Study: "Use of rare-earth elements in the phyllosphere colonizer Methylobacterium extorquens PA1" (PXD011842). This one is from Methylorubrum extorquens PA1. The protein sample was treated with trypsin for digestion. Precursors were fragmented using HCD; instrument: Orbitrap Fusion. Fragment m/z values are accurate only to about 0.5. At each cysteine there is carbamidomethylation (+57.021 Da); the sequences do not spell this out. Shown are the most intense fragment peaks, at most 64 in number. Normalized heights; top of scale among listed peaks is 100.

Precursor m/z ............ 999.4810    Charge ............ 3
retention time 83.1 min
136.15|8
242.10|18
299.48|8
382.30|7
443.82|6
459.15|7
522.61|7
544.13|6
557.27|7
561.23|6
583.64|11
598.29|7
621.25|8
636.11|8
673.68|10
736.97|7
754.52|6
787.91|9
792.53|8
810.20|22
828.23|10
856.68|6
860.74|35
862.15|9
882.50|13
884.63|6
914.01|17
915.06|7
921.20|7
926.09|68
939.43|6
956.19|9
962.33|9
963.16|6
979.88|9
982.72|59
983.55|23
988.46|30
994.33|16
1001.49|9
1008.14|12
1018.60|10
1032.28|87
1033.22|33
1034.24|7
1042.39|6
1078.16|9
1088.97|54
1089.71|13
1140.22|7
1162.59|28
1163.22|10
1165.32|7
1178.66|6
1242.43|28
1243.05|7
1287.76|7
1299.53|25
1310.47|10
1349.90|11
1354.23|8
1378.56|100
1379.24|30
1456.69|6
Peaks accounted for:
b(12) 1378.56
y(19)++ 1032.28
y(17)++ 926.09
y(18)++ 982.72
y(20)++ 1088.97
y(16)++ 860.74
y(22)++ 1242.43
y(23)++ 1299.53
y(15)++ 810.20
b(2) 242.10
y(24)++ 1349.90
y(12)++ 673.68
b(18)++ 956.19
b(25)-H2O++ 1354.23
y(7)++ 443.82
Suggested sequence: LQGTNCFLVLMTGSEGAMAEERTEVPR
P(correct): 99%
Formula: C125H206N36O43S3; Calculated mass: 2995.4202 Da; Precursor mass error: +0.3 ppm; Share of listed intensity explained: 51%; Backbone bonds with an ion: 13 of 26; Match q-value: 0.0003